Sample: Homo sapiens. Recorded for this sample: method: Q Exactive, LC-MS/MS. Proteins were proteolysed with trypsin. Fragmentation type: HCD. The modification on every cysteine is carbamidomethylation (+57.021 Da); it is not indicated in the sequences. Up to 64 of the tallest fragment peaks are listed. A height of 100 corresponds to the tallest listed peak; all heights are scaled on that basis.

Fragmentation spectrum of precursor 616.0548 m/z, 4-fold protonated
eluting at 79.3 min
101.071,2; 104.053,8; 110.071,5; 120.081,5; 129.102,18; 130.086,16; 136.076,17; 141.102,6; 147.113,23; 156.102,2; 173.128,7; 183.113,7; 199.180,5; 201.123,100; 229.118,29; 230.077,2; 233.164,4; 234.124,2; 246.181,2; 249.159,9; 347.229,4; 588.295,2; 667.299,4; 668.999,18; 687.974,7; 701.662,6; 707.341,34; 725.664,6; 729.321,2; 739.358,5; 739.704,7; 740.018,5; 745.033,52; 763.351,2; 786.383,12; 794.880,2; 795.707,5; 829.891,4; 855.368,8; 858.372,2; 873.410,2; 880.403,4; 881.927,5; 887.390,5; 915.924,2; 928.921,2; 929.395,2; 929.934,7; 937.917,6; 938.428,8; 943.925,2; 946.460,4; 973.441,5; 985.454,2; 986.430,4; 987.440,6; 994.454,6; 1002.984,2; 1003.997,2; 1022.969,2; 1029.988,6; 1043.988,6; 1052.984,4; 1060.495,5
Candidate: DLLDNQSQEEQRREMLETVK (0.90)
Mods: none
Formula: C100H169N31O39S
Error: -0.6 ppm
Intensity explained: 59%
From protein: Eukaryotic translation initiation factor 4 gamma 3 (EIF4G3, O43432)
Order not shown by the fragments: D1-L2, N5-Q6, S7-E17
Annotated peaks: 101.071 [imm. Q]; 104.053 [imm. M]; 129.102 [y(1)-H2O]; 130.086 [y(1)-NH3]; 147.113 [y(1)]; 201.123 [a(2)]; 229.118 [b(2)]; 230.077 [internal DN]; 246.181 [y(2)]; 347.229 [y(3)]; 588.295 [y(14)+++]; 668.999 [y(16)+++]; 707.341 [y(17)+++]; 739.358 [b(18)+++]; 745.033 [y(18)+++]; 881.927 [y(14)++]; 1002.984 [y(16)++]; 1060.495 [y(17)++]